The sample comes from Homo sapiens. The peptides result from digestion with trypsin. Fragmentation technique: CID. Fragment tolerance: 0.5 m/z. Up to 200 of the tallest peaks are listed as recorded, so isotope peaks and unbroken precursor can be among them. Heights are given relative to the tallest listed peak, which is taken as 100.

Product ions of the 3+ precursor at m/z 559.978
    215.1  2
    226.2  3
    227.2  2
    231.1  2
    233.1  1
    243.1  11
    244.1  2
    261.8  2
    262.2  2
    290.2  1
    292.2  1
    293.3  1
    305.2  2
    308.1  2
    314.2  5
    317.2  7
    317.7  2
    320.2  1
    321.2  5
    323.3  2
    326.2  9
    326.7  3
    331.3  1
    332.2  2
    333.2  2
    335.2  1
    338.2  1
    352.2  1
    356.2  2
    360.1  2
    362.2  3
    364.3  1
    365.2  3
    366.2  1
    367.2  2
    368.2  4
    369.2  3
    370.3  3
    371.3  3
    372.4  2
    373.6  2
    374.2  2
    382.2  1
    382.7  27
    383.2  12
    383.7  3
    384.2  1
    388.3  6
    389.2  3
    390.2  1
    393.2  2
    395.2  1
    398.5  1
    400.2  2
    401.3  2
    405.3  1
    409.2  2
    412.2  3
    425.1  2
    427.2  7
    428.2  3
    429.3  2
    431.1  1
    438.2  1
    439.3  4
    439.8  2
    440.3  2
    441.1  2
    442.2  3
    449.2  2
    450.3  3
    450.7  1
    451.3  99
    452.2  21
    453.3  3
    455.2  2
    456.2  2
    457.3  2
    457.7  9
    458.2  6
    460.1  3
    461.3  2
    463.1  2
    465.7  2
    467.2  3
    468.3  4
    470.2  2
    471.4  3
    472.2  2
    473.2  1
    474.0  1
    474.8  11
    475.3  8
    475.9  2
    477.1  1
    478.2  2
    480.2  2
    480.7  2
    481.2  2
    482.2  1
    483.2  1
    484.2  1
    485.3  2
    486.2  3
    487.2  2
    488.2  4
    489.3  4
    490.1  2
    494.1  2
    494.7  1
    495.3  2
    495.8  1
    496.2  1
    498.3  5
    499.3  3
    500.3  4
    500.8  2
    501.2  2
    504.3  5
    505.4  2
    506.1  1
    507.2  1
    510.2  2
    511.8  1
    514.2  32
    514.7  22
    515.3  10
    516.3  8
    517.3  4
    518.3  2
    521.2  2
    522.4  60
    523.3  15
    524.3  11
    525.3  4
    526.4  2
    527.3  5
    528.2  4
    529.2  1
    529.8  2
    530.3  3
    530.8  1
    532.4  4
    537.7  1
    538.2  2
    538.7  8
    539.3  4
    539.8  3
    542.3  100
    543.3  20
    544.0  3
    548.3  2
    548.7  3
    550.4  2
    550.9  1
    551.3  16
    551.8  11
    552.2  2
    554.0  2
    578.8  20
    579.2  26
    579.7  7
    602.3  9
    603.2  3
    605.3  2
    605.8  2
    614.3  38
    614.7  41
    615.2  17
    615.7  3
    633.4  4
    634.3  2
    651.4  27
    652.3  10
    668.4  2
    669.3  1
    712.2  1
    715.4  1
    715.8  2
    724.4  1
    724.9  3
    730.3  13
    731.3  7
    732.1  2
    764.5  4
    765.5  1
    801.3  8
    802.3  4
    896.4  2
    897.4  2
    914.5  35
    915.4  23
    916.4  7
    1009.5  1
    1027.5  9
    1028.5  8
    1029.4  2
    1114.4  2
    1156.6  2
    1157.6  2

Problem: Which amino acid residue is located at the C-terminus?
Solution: The residue is lysine (K).

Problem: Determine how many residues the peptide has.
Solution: Residues: 12.

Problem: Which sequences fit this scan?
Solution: TEEELQAILEAK(tmtpro)
Assignment confidence: 99%

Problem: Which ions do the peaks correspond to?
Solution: 231.1 (b2) | 326.2 (y3^2) | 332.2 (a3) | 382.7 (y4^2) | 451.3 (y1) | 452.2 (y1 M+1) | 457.7 (b8^2) | 474.8 (y6^2) | 514.2 (b9^2) | 522.4 (y2) | 523.3 (y2 M+1) | 579.2 (b10^2) | 602.3 (b5) | 603.2 (b5 M+1) | 614.7 (b11^2) | 633.4 (y3-H2O) | 651.4 (y3) | 652.3 (y3 M+1) | 730.3 (b6) | 731.3 (b6 M+1) | 764.5 (y4) | 765.5 (y4 M+1) | 801.3 (b7) | 802.3 (b7 M+1) | 914.5 (b8) | 915.4 (b8 M+1) | 1027.5 (b9)

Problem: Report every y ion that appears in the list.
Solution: y1, y2, y3, y4 and y6.

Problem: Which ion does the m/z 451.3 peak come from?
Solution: What appears at m/z 451.3 is y1, namely the last residue (K), charge 1+.

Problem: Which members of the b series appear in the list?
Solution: b2, b5, b6, b7, b8, b9, b10 and b11.

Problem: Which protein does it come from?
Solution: Suppressor of SWI4 1 homolog (PPAN, Q9NQ55), residues 304 to 315.